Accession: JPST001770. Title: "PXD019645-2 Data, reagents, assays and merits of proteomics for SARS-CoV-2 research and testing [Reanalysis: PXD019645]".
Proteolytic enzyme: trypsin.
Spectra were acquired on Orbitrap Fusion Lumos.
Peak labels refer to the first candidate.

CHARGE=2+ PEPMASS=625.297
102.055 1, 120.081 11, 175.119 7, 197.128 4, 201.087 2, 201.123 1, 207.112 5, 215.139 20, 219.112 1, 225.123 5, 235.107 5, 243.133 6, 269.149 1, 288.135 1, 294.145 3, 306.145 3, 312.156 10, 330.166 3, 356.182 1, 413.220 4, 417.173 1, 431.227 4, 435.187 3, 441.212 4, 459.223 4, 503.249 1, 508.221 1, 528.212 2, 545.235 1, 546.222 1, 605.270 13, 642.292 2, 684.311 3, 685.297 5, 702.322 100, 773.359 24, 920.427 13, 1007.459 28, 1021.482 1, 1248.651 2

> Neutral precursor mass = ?
Taking the proton mass 1.00728 off the m/z and then multiplying by 2 gives 1248.579 Da.

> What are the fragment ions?
175.119 -> y1, 508.221 -> y4, 605.270 -> y5, 702.322 -> y6, 773.359 -> y7, 920.427 -> y8, 1007.459 -> y9, 243.133 -> b2, 330.166 -> b3, 684.311 -> y6-H2O, 685.297 -> y6-NH3, 225.123 -> b2-H2O, 312.156 -> b3-H2O, 459.223 -> b4-H2O, 102.055 -> a1, 215.139 -> a2, 201.123 -> internal LS, 207.112 -> internal SF-CO, 219.112 -> internal FA, 235.107 -> internal SF, 288.135 -> internal SFA-H2O, 306.145 -> internal SFA, 413.220 -> internal FAPP, 528.212 -> internal PPMSD, 120.081 -> Imm-F

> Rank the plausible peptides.
ELSFAPPMSDR
Assignment confidence: 0.99
Not ruled out: nothing close

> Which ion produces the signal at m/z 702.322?
The annotation at m/z 702.322 is y6, which stands for the last 6 residues (PPMSDR), charge 1+.

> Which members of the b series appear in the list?
b2 and b3.